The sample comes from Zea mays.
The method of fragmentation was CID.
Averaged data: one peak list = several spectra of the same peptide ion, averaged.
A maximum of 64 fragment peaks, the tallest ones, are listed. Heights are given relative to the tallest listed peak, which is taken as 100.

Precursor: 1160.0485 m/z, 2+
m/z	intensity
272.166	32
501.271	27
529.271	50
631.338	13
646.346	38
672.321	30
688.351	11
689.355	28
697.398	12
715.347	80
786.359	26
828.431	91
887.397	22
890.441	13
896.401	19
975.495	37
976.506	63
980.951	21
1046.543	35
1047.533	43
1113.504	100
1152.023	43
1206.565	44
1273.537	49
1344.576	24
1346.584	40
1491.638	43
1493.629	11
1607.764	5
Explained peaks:
272.166 y2
672.321 y6
786.359 y7
887.397 y8
1113.504 y10
1273.537 y11
1344.576 y12
1491.638 y13
980.951 y17++
529.271 b6
715.347 b7
828.431 b8
975.495 b9
1046.543 b10
1206.565 b11
501.271 a6
1047.533 b10 isotope
Plausible peptides:
* AMGVGLWLFAC[Carbamidomethyl]PETNGLDDPR 0.99
Modified residues: carbamidomethylation on C11
Explained intensity: 72%
Bonds covered: 11 of 20